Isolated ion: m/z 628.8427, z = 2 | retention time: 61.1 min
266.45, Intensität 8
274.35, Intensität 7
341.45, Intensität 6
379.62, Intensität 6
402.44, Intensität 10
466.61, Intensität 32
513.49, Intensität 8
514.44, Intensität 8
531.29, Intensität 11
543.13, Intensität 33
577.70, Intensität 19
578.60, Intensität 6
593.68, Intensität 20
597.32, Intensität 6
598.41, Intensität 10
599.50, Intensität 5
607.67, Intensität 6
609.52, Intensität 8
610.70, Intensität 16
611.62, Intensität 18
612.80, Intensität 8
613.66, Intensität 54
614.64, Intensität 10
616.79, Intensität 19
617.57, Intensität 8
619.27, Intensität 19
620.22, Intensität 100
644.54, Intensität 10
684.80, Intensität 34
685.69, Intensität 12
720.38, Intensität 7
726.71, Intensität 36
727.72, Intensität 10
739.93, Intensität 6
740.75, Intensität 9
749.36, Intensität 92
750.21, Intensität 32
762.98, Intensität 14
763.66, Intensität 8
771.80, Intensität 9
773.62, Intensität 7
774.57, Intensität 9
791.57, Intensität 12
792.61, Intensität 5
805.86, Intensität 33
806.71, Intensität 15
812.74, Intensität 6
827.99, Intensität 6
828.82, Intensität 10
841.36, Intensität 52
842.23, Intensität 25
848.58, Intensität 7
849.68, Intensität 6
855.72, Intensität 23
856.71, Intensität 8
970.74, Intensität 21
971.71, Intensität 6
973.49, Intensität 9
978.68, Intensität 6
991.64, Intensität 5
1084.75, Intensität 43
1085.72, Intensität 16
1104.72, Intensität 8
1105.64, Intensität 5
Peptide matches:
* ATNDEIFSILK(+6.02) | very high, 99%
Chemical formula: C50[13C]6H91N13O19 | Calculated monoisotopic mass: 1255.6755 Da | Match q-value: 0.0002 | Order taken from the database: none
Assignments:
- 620.22: precursor-H2O(2+)
- 613.66: y5
- 1084.75: y9
- 726.71: y6
- 543.13: y9(2+)
- 466.61: y4
- 855.72: y7
- 970.74: y8
- 593.68: y10(2+)
- 1085.72: y9 13C
- 791.57: b7
- 531.29: b5
- 614.64: y5 13C
- 727.72: y6 13C
- 644.54: b6
- 402.44: b4
- 774.57: b7-NH3
- 266.45: y2
- 514.44: b5-NH3
- 513.49: b5-H2O
- 856.71: y7 13C
- 1104.72: b10
- 773.62: b7-H2O
- 971.71: y8 13C
- 379.62: y3
- 1105.64: b10 13C
- 991.64: b9
- 792.61: b7 13C

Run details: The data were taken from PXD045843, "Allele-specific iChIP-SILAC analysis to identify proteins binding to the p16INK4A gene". Sample from Homo sapiens. The sample: strain: HCT116; material: cells; treatment: anti-FLAG immunoprecipitation (iChIP of p16INK4A locus). Proteolysis: trypsin. Spectra were acquired by CID fragmentation; the instrument was LTQ Orbitrap Velos. Fragment m/z values are accurate only to about 0.5.